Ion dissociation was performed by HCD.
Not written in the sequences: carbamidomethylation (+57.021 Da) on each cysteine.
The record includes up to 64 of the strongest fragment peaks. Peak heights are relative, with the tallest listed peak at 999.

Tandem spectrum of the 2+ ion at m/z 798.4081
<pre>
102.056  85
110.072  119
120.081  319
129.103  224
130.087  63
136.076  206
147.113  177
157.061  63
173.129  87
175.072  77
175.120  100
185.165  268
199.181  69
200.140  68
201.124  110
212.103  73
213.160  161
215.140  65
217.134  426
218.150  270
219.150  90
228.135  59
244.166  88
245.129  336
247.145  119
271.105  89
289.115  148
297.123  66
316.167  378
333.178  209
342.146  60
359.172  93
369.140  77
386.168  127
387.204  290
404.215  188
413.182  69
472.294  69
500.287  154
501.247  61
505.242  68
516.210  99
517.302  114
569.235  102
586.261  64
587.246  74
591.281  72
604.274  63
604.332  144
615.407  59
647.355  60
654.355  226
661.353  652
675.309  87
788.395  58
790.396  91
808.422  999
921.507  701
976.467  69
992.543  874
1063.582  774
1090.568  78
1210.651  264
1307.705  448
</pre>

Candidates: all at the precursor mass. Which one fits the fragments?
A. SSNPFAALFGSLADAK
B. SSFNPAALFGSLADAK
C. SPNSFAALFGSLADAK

A, which is SSNPFAALFGSLADAK. Matching b and y ions: 20 for A, 15 for B and 16 for C.

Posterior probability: 0.99
Annotation:
Imm-F	120.081
y1-H2O+	129.103
y1-NH3+	130.087
y1+	147.113
b2-H2O+	157.061
b2+	175.072
y2-H2O+	200.140
y2-NH3+	201.124
int. NP	212.103
int. PF-CO	217.134
y2+	218.150
int. PF	245.129
b3-H2O+	271.105
b3+	289.115
int. PFA	316.167
y3+	333.178
int. NPF	359.172
b4-NH3+	369.140
b4+	386.168
int. PFAA	387.204
y4+	404.215
int. PFAAL	500.287
b5-NH3+	516.210
y5+	517.302
b6-H2O+	586.261
b6-NH3+	587.246
b6+	604.274
y6+	604.332
int. PFAALF	647.355
y13++	654.355
y7+	661.353
b7+	675.309
b8+	788.395
y8+	808.422
y9+	921.507
y10+	992.543
y11+	1063.582
y12+	1210.651
y13+	1307.705